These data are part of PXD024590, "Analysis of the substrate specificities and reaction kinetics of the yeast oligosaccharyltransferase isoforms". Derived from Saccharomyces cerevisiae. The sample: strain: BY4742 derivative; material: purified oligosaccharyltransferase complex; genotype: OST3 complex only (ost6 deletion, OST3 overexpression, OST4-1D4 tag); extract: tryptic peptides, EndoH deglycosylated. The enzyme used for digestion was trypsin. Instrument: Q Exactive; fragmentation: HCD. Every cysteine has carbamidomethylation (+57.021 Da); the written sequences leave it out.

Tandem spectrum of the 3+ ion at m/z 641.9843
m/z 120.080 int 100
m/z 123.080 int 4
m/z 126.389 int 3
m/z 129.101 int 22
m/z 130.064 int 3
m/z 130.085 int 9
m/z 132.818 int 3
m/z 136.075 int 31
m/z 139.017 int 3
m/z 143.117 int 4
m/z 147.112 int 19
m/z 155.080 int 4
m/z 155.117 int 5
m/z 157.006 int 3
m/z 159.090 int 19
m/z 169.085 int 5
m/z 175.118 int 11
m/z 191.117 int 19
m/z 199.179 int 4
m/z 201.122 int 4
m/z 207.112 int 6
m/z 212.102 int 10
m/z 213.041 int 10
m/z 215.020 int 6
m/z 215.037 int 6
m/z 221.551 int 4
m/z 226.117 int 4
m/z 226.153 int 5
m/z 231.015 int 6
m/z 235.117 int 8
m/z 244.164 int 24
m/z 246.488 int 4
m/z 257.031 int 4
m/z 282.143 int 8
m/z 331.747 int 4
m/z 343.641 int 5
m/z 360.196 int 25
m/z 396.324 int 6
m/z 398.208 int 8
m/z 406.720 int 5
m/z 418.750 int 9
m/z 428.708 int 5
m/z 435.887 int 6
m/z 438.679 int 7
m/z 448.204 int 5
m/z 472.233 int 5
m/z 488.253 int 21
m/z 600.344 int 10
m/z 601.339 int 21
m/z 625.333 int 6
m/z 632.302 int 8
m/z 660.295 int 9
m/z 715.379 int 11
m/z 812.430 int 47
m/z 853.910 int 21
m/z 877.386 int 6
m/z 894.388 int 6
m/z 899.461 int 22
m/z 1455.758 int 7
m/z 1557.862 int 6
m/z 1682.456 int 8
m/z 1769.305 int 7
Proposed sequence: AFPPSSGSFFSPNLQGQR
Confidence in the match: 0.90
Close rivals: n/a
Elemental formula: C87H126N24O26 | Monoisotopic mass: 1922.9275 Da | Precursor error: +1.8 ppm | Matched intensity: 46% | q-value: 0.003 | Observed mass: 1922.931 Da
Matched peaks: 120.08 -> F immonium; 812.43 -> y7; 360.20 -> y3; 899.46 -> y8; 488.25 -> y4; 601.34 -> y5; 191.12 -> a2; 715.38 -> y6; 175.12 -> y1; 212.10 -> internal PN; 632.30 -> y11-NH3++; 282.14 -> internal PPS; 398.21 -> y7-NH3++; 406.72 -> y7++